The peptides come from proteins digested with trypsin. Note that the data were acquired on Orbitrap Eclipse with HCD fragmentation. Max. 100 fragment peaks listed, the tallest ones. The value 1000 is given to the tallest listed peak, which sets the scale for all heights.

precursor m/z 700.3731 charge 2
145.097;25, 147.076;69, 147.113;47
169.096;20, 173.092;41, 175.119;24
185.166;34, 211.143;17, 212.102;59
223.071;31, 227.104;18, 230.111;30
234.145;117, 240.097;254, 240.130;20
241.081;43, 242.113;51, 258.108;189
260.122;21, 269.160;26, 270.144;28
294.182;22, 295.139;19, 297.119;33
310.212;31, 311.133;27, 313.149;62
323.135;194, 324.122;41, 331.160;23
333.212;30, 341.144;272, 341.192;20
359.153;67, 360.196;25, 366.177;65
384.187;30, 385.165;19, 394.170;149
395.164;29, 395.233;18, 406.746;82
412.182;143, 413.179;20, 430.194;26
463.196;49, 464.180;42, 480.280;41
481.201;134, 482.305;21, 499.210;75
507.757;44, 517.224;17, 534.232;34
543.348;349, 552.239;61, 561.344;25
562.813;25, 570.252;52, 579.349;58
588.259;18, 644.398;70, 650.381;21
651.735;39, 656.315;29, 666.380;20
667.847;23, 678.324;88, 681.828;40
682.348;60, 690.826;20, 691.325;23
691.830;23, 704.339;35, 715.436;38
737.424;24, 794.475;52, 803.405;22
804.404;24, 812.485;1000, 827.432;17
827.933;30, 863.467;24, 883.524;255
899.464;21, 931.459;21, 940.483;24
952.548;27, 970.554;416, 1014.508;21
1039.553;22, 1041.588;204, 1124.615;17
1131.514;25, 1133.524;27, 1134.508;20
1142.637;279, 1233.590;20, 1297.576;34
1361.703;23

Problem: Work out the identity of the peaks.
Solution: int. TA-CO at 145.097, y1 at 147.113, int. AP at 169.096, int. TA at 173.092, int. PL at 211.143, a2 at 230.111, y2 at 234.145, b2-H2O at 240.097, b2-NH3 at 241.081, int. TAS-H2O at 242.113, b2 at 258.108, int. TAS at 260.122, int. PAT at 270.144, int. PLV at 310.212, a3 at 331.160, y3 at 333.212, b3-H2O at 341.144, b3 at 359.153, y8²⁺ at 406.746, b4-H2O at 412.182, b4 at 430.194, int. PATPL at 480.280, b5-H2O at 499.210, b5 at 517.224, y5 at 543.348, y12-H2O²⁺ at 562.813, b6-H2O at 570.252, int. PATPLV at 579.349, b6 at 588.259, y6 at 644.398, y7 at 715.436, y8-H2O at 794.475, y8 at 812.485, y9 at 883.524, y10-H2O at 952.548, y10 at 970.554, y11 at 1041.588, y12-H2O at 1124.615, y12 at 1142.637

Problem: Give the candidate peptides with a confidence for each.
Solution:
* EQTASAPATPLVSK (confidence 99%)

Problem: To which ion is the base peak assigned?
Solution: m/z 812.485 is labelled y8, which refers to the last 8 residues (PATPLVSK), charge 1+.

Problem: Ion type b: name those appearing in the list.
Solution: b2, b3, b4, b5 and b6.

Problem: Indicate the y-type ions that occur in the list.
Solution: y1, y2, y3, y5, y6, y7, y8, y9, y10, y11 and y12.